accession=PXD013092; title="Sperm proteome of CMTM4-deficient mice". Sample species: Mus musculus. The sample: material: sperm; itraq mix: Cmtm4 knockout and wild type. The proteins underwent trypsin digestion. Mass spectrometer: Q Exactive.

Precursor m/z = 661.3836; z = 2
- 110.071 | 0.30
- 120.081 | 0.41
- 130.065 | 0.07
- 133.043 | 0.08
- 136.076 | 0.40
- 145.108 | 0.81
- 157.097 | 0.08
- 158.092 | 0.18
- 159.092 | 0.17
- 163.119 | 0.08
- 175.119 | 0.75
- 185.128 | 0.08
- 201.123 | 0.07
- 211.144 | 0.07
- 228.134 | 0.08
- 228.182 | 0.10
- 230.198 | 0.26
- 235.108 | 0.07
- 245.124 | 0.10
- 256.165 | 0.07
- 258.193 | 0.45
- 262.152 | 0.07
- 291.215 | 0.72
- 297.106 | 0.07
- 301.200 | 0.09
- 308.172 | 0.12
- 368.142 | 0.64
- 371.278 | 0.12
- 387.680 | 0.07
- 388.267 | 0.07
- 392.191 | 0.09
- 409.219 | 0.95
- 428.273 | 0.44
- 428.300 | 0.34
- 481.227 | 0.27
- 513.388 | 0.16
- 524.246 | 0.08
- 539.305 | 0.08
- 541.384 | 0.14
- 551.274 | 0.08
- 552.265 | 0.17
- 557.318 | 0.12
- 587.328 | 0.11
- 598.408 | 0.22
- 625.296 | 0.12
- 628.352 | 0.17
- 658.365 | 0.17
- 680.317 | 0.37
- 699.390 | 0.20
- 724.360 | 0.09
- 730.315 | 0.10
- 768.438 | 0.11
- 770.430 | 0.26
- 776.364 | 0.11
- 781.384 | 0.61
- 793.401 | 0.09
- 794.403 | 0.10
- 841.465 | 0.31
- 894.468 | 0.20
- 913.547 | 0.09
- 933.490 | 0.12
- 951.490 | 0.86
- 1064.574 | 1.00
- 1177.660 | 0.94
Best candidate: [iTRAQ4plex]-LLGLGVTDFSR
P(correct): 99%
Elemental formula: C57[13C]3H100N15[15N]O17; Precursor mass error: +0.2 ppm; Explained intensity: 53%; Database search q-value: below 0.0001; Protein match: Myosin-14 (Myh14, Q6URW6); Residues: 407-417; Species: Mus musculus; Residues the ladder does not order: none
Peak identities: 175.12 is y_1, 262.15 is y_2, 409.22 is y_3, 524.25 is y_4, 625.30 is y_5, 724.36 is y_6, 781.38 is y_7, 894.47 is y_8, 951.49 is y_9, 1064.57 is y_10, 258.19 is b_1, 371.28 is b_2, 428.30 is b_3, 541.38 is b_4, 598.41 is b_5, 913.55 is b_8, 158.09 is y_1-NH3, 245.12 is y_2-NH3, 392.19 is y_3-NH3, 230.20 is a_1, 513.39 is a_4, 157.10 is int(GV), 201.12 is int(VT), 228.13 is int(GLG), 235.11 is int(FS), 120.08 is imm. F, 145.11 is cleaved tag